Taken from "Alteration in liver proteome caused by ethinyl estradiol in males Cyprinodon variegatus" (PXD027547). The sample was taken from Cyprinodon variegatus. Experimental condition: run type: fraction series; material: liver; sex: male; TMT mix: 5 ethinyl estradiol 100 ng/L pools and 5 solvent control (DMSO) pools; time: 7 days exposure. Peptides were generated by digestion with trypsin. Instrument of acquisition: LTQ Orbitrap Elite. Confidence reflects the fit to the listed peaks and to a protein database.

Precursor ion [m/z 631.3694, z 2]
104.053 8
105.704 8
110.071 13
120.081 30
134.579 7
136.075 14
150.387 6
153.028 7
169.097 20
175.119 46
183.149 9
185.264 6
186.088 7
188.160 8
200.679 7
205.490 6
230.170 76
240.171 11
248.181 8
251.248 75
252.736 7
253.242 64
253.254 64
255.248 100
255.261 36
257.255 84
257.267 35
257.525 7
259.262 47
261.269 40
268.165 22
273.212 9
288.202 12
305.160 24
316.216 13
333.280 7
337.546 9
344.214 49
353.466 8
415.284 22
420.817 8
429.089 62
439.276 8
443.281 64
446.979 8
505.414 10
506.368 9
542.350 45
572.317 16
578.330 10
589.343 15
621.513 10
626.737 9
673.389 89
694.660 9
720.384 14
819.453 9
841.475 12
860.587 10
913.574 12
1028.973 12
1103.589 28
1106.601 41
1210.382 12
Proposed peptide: [+229.1629]-NVVMPAVFR - confident
Molecular formula: C55[13C]4H97N14[15N]O13S
Calculated monoisotopic mass: 1260.7216 Da
Error: +2.1 ppm
Backbone bonds with an ion: 6 of 8
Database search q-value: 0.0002
Neutral mass: 1260.724 Da
Fragment annotation:
104.053,Imm-M
120.081,Imm-F
175.119,y1
230.170,cleaved tag
268.165,int. PAV
305.160,y2-17
316.216,a1
344.214,b1
415.284,a2
443.281,b2
542.350,b3
572.317,y5-17
589.343,y5
673.389,b4
720.384,y6
819.453,y7
841.475,b6